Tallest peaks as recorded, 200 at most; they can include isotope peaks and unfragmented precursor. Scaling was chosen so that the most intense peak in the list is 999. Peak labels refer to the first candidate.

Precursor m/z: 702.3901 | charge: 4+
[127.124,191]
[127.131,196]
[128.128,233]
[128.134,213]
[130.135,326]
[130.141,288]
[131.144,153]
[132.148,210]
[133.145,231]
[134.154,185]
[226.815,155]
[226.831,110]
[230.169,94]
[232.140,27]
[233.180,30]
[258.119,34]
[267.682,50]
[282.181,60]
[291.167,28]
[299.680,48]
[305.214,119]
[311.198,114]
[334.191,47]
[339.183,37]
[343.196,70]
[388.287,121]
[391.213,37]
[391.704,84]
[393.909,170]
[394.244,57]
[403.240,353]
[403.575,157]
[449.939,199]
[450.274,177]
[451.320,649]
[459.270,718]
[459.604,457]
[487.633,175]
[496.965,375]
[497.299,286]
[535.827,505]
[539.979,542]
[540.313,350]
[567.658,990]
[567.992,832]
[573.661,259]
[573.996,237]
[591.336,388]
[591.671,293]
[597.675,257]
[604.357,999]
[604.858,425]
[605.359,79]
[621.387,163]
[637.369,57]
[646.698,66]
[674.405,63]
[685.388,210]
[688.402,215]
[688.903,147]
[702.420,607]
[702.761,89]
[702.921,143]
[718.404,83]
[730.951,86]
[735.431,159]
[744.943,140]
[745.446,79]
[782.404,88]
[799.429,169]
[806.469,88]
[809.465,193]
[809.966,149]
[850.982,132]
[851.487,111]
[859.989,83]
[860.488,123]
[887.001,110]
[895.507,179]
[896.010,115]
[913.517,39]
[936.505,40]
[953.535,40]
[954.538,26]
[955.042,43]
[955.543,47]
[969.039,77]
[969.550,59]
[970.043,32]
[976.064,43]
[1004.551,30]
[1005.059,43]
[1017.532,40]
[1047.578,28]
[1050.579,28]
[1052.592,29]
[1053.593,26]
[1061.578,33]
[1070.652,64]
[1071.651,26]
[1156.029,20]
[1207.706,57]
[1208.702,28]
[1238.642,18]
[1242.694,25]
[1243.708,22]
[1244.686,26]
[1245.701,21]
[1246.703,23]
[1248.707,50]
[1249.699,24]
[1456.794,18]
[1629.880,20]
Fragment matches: 604.357 -> b5^2, 459.270 -> b7^3, 451.320 -> y1, 539.979 -> b9^3, 535.827 -> b4^2, 459.604 -> b7^3 13C, 604.858 -> b5^2 13C, 496.965 -> b8^3, 403.240 -> b5^3, 540.313 -> b9^3 13C, 130.135 -> reporter ion, 130.141 -> reporter ion, 497.299 -> b8^3 13C, 573.661 -> b10^3, 573.996 -> b10^3 13C, 128.128 -> reporter ion, 133.145 -> reporter ion, 688.402 -> b7^2, 128.134 -> reporter ion, 132.148 -> reporter ion, 685.388 -> y3, 127.131 -> reporter ion, 809.465 -> b9^2, 127.124 -> reporter ion, 134.154 -> reporter ion, 895.507 -> b11^2, 799.429 -> y4, 621.387 -> y3-CH4SO, 735.431 -> y4-CH4SO, 403.575 -> b5^3 13C, 131.144 -> reporter ion, 809.966 -> b9^2 13C, 688.903 -> b7^2 13C, 744.943 -> b8^2, 850.982 -> b10-H2O^2, 860.488 -> b10^2 13C, 305.214 -> intact tag, 896.010 -> b11^2 13C, 311.198 -> y3-CH4SO^2, 851.487 -> b10-H2O^2 13C, 887.001 -> b11-NH3^2, 782.404 -> y4-NH3, 806.469 -> y5-CH4SO, 391.704 -> y4-NH3^2, 859.989 -> b10^2, 745.446 -> b8^2 13C, 605.359 -> b5^2 13C2, 969.039 -> b12^2, 343.196 -> y3^2, 1070.652 -> b4, 282.181 -> PAI internal, 1207.706 -> b5, 267.682 -> y2-CH4SO^2, 299.680 -> y2^2, 334.191 -> y3-H2O^2, 1005.059 -> b13^2 13C, 953.535 -> y6-CH4SO, 1017.532 -> y6, 391.213 -> y4-H2O^2, 1061.578 -> b14^2, 1004.551 -> b13^2, 1208.702 -> b5 13C, 291.167 -> y2-NH3^2, 1071.651 -> b4 13C, 954.538 -> y6-CH4SO 13C
Sequence: [TMTpro]-AFK[TMTpro]DHPAIETAFANSM[Oxidation]K[TMTpro] (prob. 0.99)
Mods: a TMTpro tag on the N-terminus, a TMTpro tag on K3, oxidation on M16 and a TMTpro tag on K17
Calculated monoisotopic mass: 2805.5305 Da
Cleavages seen: 12 of 16
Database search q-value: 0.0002
Source protein: Large ribosomal subunit protein uL10 (rplJ, Q6MJ05)
Position in protein: 68-84
Species: Bdellovibrio bacteriovorus
Measured neutral mass: 2805.531 Da
Order not shown by the fragments: A1-D4, P6-A7

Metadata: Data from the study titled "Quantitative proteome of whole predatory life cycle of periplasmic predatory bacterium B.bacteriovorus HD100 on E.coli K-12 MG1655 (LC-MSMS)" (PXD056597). Taxonomy: Bdellovibrio bacteriovorus HD100. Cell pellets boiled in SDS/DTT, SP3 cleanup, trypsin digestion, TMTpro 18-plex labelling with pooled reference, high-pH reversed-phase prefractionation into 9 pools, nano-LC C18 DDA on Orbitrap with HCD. Proteolysis was carried out with trypsin. Data acquired on Orbitrap Fusion Lumos.